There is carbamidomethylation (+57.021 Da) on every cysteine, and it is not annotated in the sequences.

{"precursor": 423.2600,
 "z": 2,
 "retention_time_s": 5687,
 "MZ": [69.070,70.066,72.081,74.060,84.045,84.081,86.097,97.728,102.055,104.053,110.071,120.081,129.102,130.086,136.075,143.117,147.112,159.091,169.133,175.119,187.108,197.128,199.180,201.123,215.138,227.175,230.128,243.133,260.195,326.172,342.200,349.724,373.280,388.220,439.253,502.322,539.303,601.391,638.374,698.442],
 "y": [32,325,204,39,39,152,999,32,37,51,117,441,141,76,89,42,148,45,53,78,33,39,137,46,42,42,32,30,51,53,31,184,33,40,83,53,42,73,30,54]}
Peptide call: FPVELIK, probability 0.50; alternatively FPVEIIK, probability 0.50
Mass alone cannot separate the I and L versions.
Neutral mass: 844.505 Da
Marked peaks (top candidate):
147.11  y1
260.20  y2
373.28  y3
502.32  y4
601.39  y5
698.44  y6
349.72  y6(2+)
129.10  y1-H2O
130.09  y1-NH3
169.13  int PV-CO
197.13  int PV
199.18  int LI-CO
215.14  int EL-CO
227.18  int LI
243.13  int EL
326.17  int PVE
342.20  int VEL
439.25  int PVEL
70.07  imm. P
72.08  imm. V
84.05  imm. E-H2O
84.08  imm. K-NH3
86.10  imm. L/I
102.06  imm. E
120.08  imm. F

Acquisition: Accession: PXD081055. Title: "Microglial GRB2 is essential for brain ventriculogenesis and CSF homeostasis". Organism of origin: Mus musculus. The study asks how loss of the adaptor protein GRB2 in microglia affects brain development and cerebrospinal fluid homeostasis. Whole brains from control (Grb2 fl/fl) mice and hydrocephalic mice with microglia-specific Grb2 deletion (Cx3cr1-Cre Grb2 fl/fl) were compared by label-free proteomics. Experimental condition: material: whole brain; genotype: wild type (Grb2 fl/fl control). Cleavage enzyme: trypsin. Instrument used: Q Exactive Plus. Fragmentation used: HCD.